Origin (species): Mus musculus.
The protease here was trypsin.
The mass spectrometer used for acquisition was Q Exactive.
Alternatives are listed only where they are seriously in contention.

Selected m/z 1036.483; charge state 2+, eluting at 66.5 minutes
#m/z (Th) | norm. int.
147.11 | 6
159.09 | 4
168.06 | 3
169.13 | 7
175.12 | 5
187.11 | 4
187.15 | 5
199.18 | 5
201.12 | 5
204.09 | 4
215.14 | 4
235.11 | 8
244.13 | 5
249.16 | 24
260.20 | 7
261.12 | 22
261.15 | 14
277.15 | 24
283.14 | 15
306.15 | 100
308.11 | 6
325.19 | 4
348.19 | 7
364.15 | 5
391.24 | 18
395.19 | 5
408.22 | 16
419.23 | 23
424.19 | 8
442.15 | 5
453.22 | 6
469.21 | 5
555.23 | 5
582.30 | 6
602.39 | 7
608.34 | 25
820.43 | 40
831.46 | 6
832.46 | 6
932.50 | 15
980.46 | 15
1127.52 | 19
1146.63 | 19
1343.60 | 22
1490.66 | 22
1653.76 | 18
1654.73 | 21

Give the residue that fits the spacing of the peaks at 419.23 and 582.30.
Between the peaks lies a gap of 163.07, matching tyrosine (Y), for which the residue mass is 163.06.

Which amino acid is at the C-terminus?
Lysine [K].

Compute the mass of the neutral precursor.
2070.951 Da; that is (m/z − 1.00728) times 2.

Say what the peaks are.
y1 +K	147.11
y2 +N	261.15
y3 +F	408.22
y5 +SL	608.34
y7 +PD	820.43
y9 +FC(cam)	1127.52
y11 +TD	1343.60
y12 +F	1490.66
b3 +AAY	306.15
b4 +I	419.23
b5 +Y	582.30
y2-NH3	244.13
a4	391.24
int(SL)	201.12
int(AY)	235.11
int(YI-CO)	249.16
int(YI)	277.15
int(FC(cam))	308.11
int(AYI)	348.19
int(FTD)	364.15

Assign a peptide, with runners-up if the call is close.
AAYIYFTDFC(cam)PDSLFNK [99%]

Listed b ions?
b3, b4 and b5.

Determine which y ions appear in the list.
y1, y2, y3, y5, y7, y9, y11 and y12.

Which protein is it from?
Syntaxin-binding protein 3 (Stxbp3, Q60770), residues 105 to 121 (other genes whose proteins hold it: 1).

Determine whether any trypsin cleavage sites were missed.
Count: 0.